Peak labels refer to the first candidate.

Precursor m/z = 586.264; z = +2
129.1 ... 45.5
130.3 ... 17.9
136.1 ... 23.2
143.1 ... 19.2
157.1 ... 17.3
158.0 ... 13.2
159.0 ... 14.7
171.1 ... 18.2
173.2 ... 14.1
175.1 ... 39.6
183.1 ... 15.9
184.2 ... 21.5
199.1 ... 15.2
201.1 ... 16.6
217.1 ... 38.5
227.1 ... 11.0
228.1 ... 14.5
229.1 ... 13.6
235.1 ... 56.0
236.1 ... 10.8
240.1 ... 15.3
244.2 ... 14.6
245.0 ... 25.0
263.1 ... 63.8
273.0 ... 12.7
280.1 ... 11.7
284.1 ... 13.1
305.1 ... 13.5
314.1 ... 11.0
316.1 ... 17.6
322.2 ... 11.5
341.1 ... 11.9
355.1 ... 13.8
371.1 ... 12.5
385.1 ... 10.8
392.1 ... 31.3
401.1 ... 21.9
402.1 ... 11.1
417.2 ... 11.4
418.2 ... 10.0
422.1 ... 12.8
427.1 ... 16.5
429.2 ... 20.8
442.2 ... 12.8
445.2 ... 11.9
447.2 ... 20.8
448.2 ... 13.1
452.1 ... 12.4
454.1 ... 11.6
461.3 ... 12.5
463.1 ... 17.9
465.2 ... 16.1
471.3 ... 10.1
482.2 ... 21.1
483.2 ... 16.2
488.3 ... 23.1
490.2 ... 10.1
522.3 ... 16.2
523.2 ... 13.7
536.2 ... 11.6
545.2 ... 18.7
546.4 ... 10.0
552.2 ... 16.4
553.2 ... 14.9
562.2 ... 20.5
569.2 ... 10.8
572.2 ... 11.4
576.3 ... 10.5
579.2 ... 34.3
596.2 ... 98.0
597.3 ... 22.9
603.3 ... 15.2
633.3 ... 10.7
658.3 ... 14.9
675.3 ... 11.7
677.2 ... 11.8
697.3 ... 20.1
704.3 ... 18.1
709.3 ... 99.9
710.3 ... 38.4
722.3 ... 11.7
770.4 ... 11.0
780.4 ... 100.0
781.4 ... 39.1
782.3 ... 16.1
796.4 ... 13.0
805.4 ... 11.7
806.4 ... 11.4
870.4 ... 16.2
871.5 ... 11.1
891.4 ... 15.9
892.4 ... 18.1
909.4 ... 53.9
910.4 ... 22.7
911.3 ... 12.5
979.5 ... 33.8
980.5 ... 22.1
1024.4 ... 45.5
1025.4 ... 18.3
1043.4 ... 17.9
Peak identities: 157.1: y1-H2O | 175.1: y1 | 235.1: a2 | 245.0: b2-H2O | 263.1: b2 | 322.2: y2 | 392.1: b3 | 445.2: b4-H2O | 463.1: b4 | 465.2: y3-NH3 | 482.2: y3 | 576.3: b5 | 579.2: y4-NH3 | 596.2: y4 | 597.3: y4 isotope | 709.3: y5 | 710.3: y5 isotope | 780.4: y6 | 781.4: y6 isotope | 891.4: y7-H2O | 892.4: y7-NH3 | 909.4: y7 | 910.4: y7 isotope | 1024.4: y8 | 1025.4: y8 isotope
Peptide matches:
1. FDEALNC(+57.02)FR, very strong
Modifications: carbamidomethylation on C7
Bond coverage: 8 of 8
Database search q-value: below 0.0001
Precursor neutral mass: 1170.513 Da

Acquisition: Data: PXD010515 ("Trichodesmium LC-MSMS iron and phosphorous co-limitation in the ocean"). Taxonomy: Trichodesmium erythraeum IMS101. Conditions of this sample: strain: IMS101. The enzyme used for digestion was trypsin. Instrument of acquisition: Orbitrap Fusion. Low-resolution MS/MS; allow 0.5 m/z on fragment masses.